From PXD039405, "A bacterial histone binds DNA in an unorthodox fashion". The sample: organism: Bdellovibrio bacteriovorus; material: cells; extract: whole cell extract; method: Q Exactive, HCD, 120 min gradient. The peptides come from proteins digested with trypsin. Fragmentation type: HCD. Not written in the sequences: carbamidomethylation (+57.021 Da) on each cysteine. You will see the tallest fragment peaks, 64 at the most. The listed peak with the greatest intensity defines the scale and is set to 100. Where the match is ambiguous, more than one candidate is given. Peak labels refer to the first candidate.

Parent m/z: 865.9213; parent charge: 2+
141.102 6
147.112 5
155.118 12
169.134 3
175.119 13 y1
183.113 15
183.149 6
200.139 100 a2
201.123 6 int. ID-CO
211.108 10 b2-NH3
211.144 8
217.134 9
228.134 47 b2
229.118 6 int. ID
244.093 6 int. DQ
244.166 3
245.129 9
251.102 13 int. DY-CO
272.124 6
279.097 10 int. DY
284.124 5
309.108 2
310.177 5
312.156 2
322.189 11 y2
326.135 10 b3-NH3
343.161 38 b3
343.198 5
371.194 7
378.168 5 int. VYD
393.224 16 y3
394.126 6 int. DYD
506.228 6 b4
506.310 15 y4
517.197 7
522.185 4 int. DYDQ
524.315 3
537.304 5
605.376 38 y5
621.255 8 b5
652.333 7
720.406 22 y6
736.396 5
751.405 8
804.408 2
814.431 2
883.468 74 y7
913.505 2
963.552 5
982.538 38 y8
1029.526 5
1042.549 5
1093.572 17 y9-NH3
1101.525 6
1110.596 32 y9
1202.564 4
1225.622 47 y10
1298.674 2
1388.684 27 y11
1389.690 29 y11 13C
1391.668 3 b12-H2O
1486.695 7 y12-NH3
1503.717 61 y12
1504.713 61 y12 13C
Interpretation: NIDYDQVYDVLAFR
Certainty: secure, 99%
Modified residues: none; Elemental formula: C79H115N19O25; Mass error: -1.8 ppm; Bond coverage: 12 of 13; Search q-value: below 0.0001; Measured neutral mass: 1729.828 Da; Residues the ladder does not order: N1-I2